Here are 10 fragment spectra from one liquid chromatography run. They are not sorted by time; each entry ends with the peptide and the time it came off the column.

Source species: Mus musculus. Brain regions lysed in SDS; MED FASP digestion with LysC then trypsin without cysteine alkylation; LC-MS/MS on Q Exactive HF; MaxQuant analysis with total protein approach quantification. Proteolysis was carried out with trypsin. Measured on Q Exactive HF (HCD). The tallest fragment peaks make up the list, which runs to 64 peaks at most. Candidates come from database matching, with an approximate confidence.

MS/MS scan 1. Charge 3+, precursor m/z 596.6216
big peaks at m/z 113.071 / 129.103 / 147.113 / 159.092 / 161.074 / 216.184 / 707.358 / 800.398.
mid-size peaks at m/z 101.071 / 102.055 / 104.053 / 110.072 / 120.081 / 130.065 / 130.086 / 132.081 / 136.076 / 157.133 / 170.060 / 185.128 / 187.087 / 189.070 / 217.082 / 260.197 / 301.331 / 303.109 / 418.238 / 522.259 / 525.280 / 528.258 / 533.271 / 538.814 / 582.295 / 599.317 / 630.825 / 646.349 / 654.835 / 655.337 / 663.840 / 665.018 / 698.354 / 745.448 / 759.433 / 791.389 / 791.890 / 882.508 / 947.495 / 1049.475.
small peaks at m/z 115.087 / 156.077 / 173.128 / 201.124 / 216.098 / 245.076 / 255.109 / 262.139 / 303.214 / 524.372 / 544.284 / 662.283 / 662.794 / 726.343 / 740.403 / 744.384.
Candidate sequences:
1) GMWSEGNGSHTIRDLK: confident, 99%
Peak annotations: 102.055 is immonium E, 104.053 is immonium M, 110.072 is immonium H, 129.103 is y1-H2O, 130.086 is y1-NH3, 147.113 is y1, 159.092 is immonium W, 161.074 is a2, 189.070 is b2, 217.082 is int. SE, 260.197 is y2, 599.317 is y11²⁺, 654.835 is y12-H2O²⁺, 655.337 is y12-NH3²⁺, 663.840 is y12²⁺, 698.354 is y13-H2O²⁺, 707.358 is y13²⁺, 745.448 is y6, 791.389 is y14-H2O²⁺, 791.890 is y14-NH3²⁺, 800.398 is y14²⁺, 882.508 is y7
RT (min): 43.3

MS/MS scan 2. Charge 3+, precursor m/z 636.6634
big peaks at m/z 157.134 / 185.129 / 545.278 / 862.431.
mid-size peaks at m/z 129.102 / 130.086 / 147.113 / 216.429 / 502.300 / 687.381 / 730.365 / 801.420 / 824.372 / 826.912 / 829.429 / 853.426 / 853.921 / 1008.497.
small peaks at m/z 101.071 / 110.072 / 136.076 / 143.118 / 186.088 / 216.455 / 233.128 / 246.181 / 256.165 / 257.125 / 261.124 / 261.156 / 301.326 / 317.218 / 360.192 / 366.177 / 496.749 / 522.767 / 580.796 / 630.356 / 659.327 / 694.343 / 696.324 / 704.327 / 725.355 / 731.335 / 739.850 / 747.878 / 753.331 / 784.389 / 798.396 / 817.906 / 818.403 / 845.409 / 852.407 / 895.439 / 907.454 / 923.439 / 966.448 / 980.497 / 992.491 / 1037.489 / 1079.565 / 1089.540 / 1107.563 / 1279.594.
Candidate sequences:
1) ALAGTYRCTAVNGQGQAVK: confident, 99%
Peak annotations: 101.071 is immonium Q, 129.102 is y1-H2O, 130.086 is y1-NH3, 136.076 is immonium Y, 147.113 is y1, 157.134 is a2, 185.129 is b2, 186.088 is int. GQ, 246.181 is y2, 256.165 is b3, 257.125 is int. GQA, 317.218 is y3, 502.300 is y5, 545.278 is b11-H2O²⁺, 630.356 is y6, 687.381 is y7, 747.878 is y14²⁺, 784.389 is y8-NH3, 798.396 is y15²⁺, 801.420 is y8, 817.906 is y16-H2O²⁺, 818.403 is b8-H2O, 826.912 is y16²⁺, 853.426 is y17-H2O²⁺, 853.921 is y17-NH3²⁺, 862.431 is y17²⁺, 980.497 is a10, 1008.497 is b10, 1079.565 is a11, 1089.540 is b11-H2O, 1107.563 is b11
Apparently also in the isolation window: IAPYVAHNFNK (2+), giving 261.156 is y2, 659.327 is y5, 730.365 is y6, 829.429 is y7, 992.491 is y8
RT (min): 40.7

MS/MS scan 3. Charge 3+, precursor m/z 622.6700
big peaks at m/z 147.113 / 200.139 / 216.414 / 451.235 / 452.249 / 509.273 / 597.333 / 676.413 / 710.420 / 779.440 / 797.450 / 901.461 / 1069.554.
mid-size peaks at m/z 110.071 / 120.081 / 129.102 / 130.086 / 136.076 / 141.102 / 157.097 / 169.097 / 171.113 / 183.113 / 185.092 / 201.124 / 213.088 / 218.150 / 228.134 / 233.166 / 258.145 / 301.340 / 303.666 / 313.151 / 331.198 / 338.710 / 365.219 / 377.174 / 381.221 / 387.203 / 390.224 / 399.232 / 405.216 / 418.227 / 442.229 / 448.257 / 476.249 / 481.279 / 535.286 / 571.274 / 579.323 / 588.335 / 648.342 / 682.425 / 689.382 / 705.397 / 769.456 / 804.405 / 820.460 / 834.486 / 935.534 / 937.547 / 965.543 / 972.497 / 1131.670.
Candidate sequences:
1) RELPTLSPAPDTGLSPSK: confident, 99%
Peak annotations: 129.102 is y1-H2O, 130.086 is y1-NH3, 141.102 is int. PA-CO, 147.113 is y1, 157.097 is y3-H2O²⁺, 169.097 is int. PA, 171.113 is int. GL, 183.113 is int. LS-H2O, 185.092 is int. SP, 201.124 is int. LS, 213.088 is int. PD, 258.145 is int. GLS, 331.198 is y3, 381.221 is b3-H2O, 390.224 is b7-H2O²⁺, 399.232 is b3, 418.227 is y4, 442.229 is y9-H2O²⁺, 451.235 is y9²⁺, 535.286 is y11²⁺, 571.274 is int. PDTGLS, 579.323 is b5-H2O, 588.335 is y6, 597.333 is b5, 682.425 is a6, 689.382 is y7, 710.420 is b6, 769.456 is a7, 779.440 is b7-H2O, 797.450 is b7, 804.405 is y8, 901.461 is y9, 937.547 is a9, 965.543 is b9, 972.497 is y10, 1069.554 is y11
RT (min): 63.4

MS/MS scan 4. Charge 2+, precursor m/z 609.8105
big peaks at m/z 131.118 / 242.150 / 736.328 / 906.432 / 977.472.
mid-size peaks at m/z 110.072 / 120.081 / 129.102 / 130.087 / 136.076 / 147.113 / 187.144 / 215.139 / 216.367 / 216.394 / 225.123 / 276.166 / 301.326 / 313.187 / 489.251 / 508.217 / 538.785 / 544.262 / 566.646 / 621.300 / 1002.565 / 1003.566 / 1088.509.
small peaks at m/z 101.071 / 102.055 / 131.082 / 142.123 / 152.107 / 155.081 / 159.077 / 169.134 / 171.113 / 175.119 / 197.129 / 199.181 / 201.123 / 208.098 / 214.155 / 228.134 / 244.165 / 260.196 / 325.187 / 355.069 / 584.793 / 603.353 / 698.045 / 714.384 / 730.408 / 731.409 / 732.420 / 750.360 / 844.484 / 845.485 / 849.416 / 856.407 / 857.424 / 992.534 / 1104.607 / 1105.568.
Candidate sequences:
1) LQAGIDLCETR: confident, 99%
Peak annotations: 101.071 is immonium Q, 102.055 is immonium E, 171.113 is int. GI, 175.119 is y1, 214.155 is a2, 225.123 is b2-NH3, 242.150 is b2, 276.166 is y2, 313.187 is b3, 508.217 is y4, 544.262 is y10-H2O²⁺, 621.300 is y5, 736.328 is y6, 849.416 is y7, 906.432 is y8, 977.472 is y9, 1088.509 is y10-NH3
RT (min): 64.1

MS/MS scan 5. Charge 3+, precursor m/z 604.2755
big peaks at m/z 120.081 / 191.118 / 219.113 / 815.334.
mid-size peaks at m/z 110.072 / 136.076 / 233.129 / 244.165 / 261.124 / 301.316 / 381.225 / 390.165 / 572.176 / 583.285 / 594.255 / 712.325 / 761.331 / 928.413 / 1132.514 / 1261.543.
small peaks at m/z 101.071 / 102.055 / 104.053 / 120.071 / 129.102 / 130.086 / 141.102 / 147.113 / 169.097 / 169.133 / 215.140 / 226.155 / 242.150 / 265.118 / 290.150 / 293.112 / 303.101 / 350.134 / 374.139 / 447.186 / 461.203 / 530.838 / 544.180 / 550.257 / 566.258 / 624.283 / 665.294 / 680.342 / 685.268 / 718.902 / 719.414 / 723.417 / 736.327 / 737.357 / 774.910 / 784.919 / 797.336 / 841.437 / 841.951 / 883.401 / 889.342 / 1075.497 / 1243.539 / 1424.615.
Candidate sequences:
1) FAAPYEGFICESDHPK: confident, 99%
Peak annotations: 102.055 is immonium E, 110.072 is immonium H, 120.081 is immonium F, 129.102 is y1-H2O, 130.086 is y1-NH3, 136.076 is immonium Y, 141.102 is int. AP-CO, 147.113 is y1, 169.097 is int. AP, 191.118 is y3²⁺, 219.113 is b2, 226.155 is y2-H2O, 233.129 is int. PY-CO, 244.165 is y2, 261.124 is int. PY, 265.118 is int. YE-CO, 290.150 is b3, 293.112 is int. YE, 350.134 is int. YEG, 381.225 is y3, 390.165 is int. PYE, 447.186 is int. PYEG, 461.203 is int. APYE, 550.257 is b5, 566.258 is y5-NH3, 583.285 is y5, 594.255 is int. PYEGF, 712.325 is y6, 736.327 is b7, 761.331 is y13²⁺, 797.336 is y7-H2O, 815.334 is y7, 883.401 is b8, 928.413 is y8, 1075.497 is y9, 1132.514 is y10, 1243.539 is y11-H2O, 1261.543 is y11, 1424.615 is y12
RT (min): 76.2

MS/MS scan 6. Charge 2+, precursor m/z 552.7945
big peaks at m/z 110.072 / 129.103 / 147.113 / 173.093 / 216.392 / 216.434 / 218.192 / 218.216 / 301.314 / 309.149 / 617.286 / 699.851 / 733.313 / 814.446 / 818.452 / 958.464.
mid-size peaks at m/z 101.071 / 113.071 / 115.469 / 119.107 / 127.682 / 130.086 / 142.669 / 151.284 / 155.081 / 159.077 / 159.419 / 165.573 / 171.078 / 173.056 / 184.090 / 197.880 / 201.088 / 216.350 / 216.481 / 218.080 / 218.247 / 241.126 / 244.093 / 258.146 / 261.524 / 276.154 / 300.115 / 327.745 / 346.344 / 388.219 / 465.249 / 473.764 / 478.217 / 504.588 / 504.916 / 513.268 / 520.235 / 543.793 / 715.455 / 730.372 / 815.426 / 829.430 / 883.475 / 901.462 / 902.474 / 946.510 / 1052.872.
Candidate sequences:
1) GTQCARIVEK: confident, 99%
Peak annotations: 101.071 is immonium Q, 129.103 is y1-H2O, 130.086 is y1-NH3, 147.113 is y1, 159.077 is b2, 258.146 is y2-H2O, 276.154 is y2, 309.149 is b6²⁺, 465.249 is y8-NH3²⁺, 473.764 is y8²⁺, 543.793 is p-H2O²⁺, 617.286 is b6, 715.455 is y6, 730.372 is b7, 818.452 is y7, 829.430 is b8, 946.510 is y8, 958.464 is b9
RT (min): 19.6

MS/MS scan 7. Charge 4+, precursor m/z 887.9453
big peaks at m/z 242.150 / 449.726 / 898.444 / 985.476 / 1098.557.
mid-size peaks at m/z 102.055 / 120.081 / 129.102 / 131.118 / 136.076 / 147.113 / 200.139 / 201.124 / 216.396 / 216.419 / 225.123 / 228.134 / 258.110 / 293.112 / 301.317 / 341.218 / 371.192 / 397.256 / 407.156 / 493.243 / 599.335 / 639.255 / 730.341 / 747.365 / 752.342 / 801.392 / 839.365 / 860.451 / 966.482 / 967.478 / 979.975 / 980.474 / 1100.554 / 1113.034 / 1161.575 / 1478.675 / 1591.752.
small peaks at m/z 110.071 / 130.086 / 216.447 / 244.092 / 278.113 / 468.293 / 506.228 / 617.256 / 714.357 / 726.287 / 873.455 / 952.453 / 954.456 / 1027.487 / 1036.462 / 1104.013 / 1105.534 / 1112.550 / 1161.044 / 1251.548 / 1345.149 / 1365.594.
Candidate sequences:
1) IQEYNVLLDTLSRAEEGYENLLSPSDMAHIK: confident, 99%
Peak annotations: 102.055 is immonium E, 110.071 is immonium H, 129.102 is y1-H2O, 130.086 is y1-NH3, 136.076 is immonium Y, 147.113 is y1, 200.139 is int. NL-CO, 201.124 is int. LS, 225.123 is b2-NH3, 228.134 is int. NL, 242.150 is b2, 244.092 is int. EN, 258.110 is int. QE, 278.113 is int. YN, 293.112 is int. EY, 341.218 is int. NLL, 371.192 is b3, 397.256 is y3, 407.156 is int. EYN, 449.726 is y8²⁺, 468.293 is y4, 493.243 is y9²⁺, 599.335 is y5, 639.255 is int. PSDMAH, 714.357 is y6, 730.341 is b6-NH3, 747.365 is b6, 801.392 is y7, 860.451 is b7, 873.455 is b15²⁺, 898.444 is y8, 966.482 is b17²⁺, 985.476 is y9, 1098.557 is y10, 1112.550 is b19²⁺, 1161.044 is b20-NH3²⁺, 1345.149 is y24²⁺
RT (min): 105.1

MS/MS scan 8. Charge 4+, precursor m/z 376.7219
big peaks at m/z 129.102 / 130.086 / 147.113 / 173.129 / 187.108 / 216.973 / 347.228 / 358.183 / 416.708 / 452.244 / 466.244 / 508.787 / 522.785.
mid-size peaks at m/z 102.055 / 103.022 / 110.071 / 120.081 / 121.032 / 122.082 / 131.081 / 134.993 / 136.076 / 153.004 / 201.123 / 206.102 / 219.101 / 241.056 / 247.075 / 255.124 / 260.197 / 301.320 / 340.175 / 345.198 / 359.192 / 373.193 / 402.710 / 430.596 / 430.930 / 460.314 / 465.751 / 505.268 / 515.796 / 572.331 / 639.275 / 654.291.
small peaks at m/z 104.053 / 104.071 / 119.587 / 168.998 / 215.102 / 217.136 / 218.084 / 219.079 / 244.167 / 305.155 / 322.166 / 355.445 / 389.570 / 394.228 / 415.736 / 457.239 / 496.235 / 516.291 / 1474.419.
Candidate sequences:
1) DVSRMRSVLISLK: confident, 99%
Peak annotations: 104.053 is immonium M, 129.102 is y1-H2O, 130.086 is y1-NH3, 147.113 is y1, 187.108 is a2, 215.102 is b2, 260.197 is y2, 347.228 is y3, 373.193 is b6²⁺, 416.708 is b7²⁺, 430.596 is y11³⁺, 430.930 is y11³⁺ M+1, 457.239 is b8-H2O²⁺, 460.314 is y4, 466.244 is b8²⁺, 522.785 is b9²⁺
RT (min): 67.8

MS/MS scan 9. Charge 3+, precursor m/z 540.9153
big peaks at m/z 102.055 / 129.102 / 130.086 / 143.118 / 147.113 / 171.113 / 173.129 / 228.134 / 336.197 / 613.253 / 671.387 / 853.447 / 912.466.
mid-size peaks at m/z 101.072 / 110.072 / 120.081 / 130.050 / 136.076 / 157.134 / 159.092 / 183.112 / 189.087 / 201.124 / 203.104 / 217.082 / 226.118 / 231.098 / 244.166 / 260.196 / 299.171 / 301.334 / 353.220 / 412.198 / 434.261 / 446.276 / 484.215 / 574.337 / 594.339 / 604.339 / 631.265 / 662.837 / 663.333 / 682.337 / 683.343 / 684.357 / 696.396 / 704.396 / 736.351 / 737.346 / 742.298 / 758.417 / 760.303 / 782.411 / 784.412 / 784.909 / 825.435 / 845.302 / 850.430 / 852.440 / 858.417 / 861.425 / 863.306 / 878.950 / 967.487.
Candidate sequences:
1) EERSEECSPQWLK: confident, 99%
Peak annotations: 101.072 is immonium Q, 102.055 is a1, 129.102 is y1-H2O, 130.086 is y1-NH3, 147.113 is y1, 159.092 is immonium W, 231.098 is a2, 260.196 is y2, 336.197 is y5²⁺, 412.198 is int. PQW, 446.276 is y3, 484.215 is b4-H2O, 574.337 is y4, 613.253 is b5-H2O, 631.265 is b5, 671.387 is y5, 737.346 is y12-H2O²⁺, 742.298 is b6-H2O, 758.417 is y6, 760.303 is b6, 845.302 is b7-H2O, 861.425 is y7
Apparently also in the isolation window: AVSEYVSSIK (2+), giving 171.113 is b2, 434.261 is y4, 736.351 is b7, 825.435 is y7, 912.466 is y8
RT (min): 48.2

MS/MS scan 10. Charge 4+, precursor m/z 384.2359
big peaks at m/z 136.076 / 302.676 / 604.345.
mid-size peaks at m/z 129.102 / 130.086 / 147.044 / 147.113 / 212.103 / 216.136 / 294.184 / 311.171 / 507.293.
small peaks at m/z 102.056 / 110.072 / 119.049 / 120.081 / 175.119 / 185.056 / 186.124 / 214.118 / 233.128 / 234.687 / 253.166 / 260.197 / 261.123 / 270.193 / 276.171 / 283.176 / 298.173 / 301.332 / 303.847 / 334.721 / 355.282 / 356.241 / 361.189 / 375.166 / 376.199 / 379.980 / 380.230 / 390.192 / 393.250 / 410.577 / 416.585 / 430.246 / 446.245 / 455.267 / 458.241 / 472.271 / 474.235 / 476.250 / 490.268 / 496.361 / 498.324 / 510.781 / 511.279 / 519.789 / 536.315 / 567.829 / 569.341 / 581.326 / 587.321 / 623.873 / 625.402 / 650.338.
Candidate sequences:
1) LRILELRENHLK: confident, 99%
Peak annotations: 102.056 is immonium E, 110.072 is immonium H, 129.102 is y1-H2O, 130.086 is y1-NH3, 147.113 is y1, 214.118 is y5³⁺, 253.166 is b2-NH3, 260.197 is y2, 270.193 is b2, 303.847 is y7³⁺, 355.282 is a3, 379.980 is p-NH3⁴⁺, 380.230 is y3-NH3, 455.267 is y7²⁺, 496.361 is b4, 510.781 is y8-H2O²⁺, 511.279 is y8-NH3²⁺, 519.789 is y8²⁺, 569.341 is b9²⁺, 623.873 is y10-H2O²⁺, 625.402 is b5
RT (min): 47.2